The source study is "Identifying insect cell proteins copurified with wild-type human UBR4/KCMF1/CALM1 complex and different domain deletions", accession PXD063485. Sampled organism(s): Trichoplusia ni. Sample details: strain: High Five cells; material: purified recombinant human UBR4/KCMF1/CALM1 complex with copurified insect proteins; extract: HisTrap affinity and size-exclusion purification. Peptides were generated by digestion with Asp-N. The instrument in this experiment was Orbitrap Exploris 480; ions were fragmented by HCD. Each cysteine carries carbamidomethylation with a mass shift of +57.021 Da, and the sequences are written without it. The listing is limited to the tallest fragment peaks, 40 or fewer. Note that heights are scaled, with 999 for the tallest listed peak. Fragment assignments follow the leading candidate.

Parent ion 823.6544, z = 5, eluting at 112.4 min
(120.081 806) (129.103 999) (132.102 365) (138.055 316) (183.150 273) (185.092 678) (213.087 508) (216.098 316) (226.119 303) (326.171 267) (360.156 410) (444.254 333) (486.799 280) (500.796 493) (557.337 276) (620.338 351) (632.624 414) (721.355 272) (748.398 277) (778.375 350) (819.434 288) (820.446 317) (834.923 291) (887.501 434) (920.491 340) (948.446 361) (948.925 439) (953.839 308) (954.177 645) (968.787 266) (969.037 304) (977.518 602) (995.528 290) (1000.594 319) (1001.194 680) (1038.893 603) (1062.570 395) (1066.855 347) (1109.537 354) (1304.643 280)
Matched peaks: 620.338 y5, 748.398 y6, 819.434 y7, 1304.643 y12, 721.355 y13^2+, 778.375 y14^2+, 834.923 y15^2+, 953.839 y26^3+, 977.518 y27^3+, 1001.194 y28^3+, 1038.893 y29^3+, 887.501 b8, 444.254 b8^2+, 1000.594 b9, 500.796 b9^2+, 557.337 b10^2+, 129.103 y1-18, 226.119 b2-18, 216.098 int. QS, 120.081 imm. F, 954.177 y26^3+ 13C
Sequence: DKKGFTPLILAATAGHEKIVEILLNHGADIEAQSERTK (probable)
Chemical formula: C182H301N51O57 | Mass error: +3.2 ppm | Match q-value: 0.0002 | Observed mass: 4113.236 Da | Order not shown by the fragments: D1-L8, T13-L23, G27-E31, S34-K38